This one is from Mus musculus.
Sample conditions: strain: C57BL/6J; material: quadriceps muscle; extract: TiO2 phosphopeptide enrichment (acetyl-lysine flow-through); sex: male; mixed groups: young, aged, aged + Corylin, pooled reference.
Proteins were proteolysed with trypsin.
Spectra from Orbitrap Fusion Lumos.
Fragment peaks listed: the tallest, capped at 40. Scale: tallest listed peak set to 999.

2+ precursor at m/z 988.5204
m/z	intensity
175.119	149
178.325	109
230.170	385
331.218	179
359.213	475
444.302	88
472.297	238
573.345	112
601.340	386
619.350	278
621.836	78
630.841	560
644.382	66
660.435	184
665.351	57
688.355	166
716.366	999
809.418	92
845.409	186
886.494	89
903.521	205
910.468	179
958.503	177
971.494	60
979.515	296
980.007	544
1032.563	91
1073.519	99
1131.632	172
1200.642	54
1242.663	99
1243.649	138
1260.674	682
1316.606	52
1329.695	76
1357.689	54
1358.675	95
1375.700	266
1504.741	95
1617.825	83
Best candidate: (tmt)-ELEN(deam)EVENEQK(tmt)R
Estimated confidence: high, 99%
Monoisotopic mass: 1975.0264 Da; Precursor neutral mass: 1975.026 Da; Order not fixed by the main ion series: N8-E9, Q10-K11
Peak assignments: 716.366 = b4 | 1260.674 = y8 | 630.841 = y8²⁺ | 980.007 = p-NH3²⁺ | 359.213 = b1 | 601.340 = b3 | 230.170 = tag ion | 979.515 = p-H2O²⁺ | 1375.700 = y9 | 472.297 = b2 | 903.521 = y5 | 845.409 = b5 | 660.435 = y3 | 331.218 = a1 | 1131.632 = y7 | 688.355 = y9²⁺ | 175.119 = y1 | 1243.649 = y8-NH3 | 573.345 = a3 | 1242.663 = y8-H2O | 1073.519 = b7 | 1358.675 = y9-NH3 | 1504.741 = y10 | 809.418 = y11²⁺ | 1032.563 = y6 | 886.494 = y5-NH3 | 444.302 = a2 | 1617.825 = y11 | 621.836 = y8-H2O²⁺ | 1357.689 = y9-H2O | 1316.606 = b9